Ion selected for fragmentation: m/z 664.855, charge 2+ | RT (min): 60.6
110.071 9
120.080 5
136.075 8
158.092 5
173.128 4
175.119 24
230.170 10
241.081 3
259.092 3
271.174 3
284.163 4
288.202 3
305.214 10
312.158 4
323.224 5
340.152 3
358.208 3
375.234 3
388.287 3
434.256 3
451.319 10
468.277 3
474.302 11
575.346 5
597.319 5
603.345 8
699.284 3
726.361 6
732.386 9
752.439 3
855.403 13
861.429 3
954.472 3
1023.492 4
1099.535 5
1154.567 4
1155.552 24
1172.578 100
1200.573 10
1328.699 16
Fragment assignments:
136.075: Y immonium
158.092: y1-NH3
175.119: y1
271.174: y2-NH3
288.202: y2
305.214: whole tag
358.208: y3-NH3
375.234: y3
468.277: b1
474.302: y4
597.319: b2
603.345: y5
726.361: b3
732.386: y6
855.403: b4
861.429: y7
954.472: b5
1023.492: b6-H2O
1328.699: parent
Interpretation: (tmtpro)-YEEEVSLR
Estimated confidence: confident, 99%
PTMs: a TMTpro tag on the N-terminus; Elemental formula: C52[13C]7H94N12[15N]2O20; Calculated mass: 1327.6944 Da; Bonds covered: 7 of 7

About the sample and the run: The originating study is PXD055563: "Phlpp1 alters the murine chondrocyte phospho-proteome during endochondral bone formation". The sample was obtained from Mus musculus. The sample: material: chondrocytes; extract: total protein (unenriched); fraction: 10. Digestion was done with trypsin. The peptides were measured on Orbitrap Fusion Lumos.